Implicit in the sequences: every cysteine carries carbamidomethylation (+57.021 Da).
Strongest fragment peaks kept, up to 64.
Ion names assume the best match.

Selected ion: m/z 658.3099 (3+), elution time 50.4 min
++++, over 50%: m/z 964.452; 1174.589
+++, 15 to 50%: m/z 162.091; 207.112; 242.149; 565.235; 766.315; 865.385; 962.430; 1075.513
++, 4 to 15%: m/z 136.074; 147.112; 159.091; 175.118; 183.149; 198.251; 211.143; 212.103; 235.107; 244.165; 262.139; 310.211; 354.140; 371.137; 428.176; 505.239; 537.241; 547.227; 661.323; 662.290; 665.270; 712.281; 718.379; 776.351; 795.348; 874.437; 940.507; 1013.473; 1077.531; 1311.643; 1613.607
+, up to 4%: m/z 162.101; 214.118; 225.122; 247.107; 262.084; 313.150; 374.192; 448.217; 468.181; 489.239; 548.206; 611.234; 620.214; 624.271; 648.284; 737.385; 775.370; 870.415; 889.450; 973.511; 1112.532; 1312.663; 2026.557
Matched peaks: 147.11: y1, 262.14: y2, 448.22: y3, 505.24: y4, 665.27: y5, 766.32: y6, 865.39: y7, 964.45: y8, 1077.53: y9, 1174.59: y10, 1311.64: y11, 235.11: b2, 207.11: a2, 183.15: int. PI-CO, 211.14: int. PI, 212.10: int. PN, 262.08: int. TC, 310.21: int. PIV, 313.15: int. PNT, 354.14: int. TDH, 428.18: int. PNTD, 468.18: int. NTDH, 565.24: int. PNTDH, 662.29: int. PNTDHP, 159.09: W immonium
Possible peptides:
1) FSPNTDHPIVVTCGWDK: high, 99%
Mods: only the fixed ones
Molecular formula: C88H129N23O27S
Calculated monoisotopic mass: 1971.9149 Da
Explained intensity: 63%
Observed mass: 1971.908 Da
Apparently also in the isolation window: LQLWDTAGQER [z=2] - 175.12: y1, 242.15: b2, 489.24: y4, 661.32: y6, 776.35: y7, 962.43: y8, 1075.51: y9

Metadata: The sample analysed here came from Schistosoma mansoni. Experimental condition: material: esophageal fragment of adult worm; time: adult, 45 days after mouse infection. Protease: trypsin. Analysis was carried out on Q Exactive HF.